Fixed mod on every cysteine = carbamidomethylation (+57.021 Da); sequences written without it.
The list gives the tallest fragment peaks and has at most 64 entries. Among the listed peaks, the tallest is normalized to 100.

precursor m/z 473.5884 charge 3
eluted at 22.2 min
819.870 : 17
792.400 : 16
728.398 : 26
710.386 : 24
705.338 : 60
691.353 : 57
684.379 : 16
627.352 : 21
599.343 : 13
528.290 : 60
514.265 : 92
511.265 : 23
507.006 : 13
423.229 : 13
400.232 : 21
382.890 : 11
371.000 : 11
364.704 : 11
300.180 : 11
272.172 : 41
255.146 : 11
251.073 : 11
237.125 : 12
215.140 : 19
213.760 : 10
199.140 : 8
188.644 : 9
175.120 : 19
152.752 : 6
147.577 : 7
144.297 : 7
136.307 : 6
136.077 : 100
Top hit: IREDITYQQPR
Confidence: 99%
PTMs: none | Error: +8.4 ppm | Explained intensity: 69% | Source protein: Alpha-ketoglutarate-dependent dioxygenase alkB homolog 3 (ALKBH3, Q96Q83) | Residues: 121-131 | Taxon: Homo sapiens | Observed mass: 1417.743 Da
Ion assignments:
819.870 : 17 <?>
792.400 : 16 <y6>
728.398 : 26 <b6>
710.386 : 24 <b6-H2O>
705.338 : 60 <?>
691.353 : 57 <y5>
684.379 : 16 <?>
627.352 : 21 <b5>
599.343 : 13 <?>
528.290 : 60 <y4>
514.265 : 92 <b4>
511.265 : 23 <y4-NH3>
507.006 : 13 <?>
423.229 : 13 <?>
400.232 : 21 <y3>
382.890 : 11 <?>
371.000 : 11 <?>
364.704 : 11 <b6²⁺>
300.180 : 11 <?>
272.172 : 41 <y2>
255.146 : 11 <y2-NH3>
251.073 : 11 <?>
237.125 : 12 <?>
215.140 : 19 <internal IT>
213.760 : 10 <?>
199.140 : 8 <?>
188.644 : 9 <?>
175.120 : 19 <y1>
152.752 : 6 <?>
147.577 : 7 <?>
144.297 : 7 <?>
136.307 : 6 <?>
136.077 : 100 <Imm-Y>

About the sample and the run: The sample analysed here came from Homo sapiens. MS/MS fragmentation: HCD.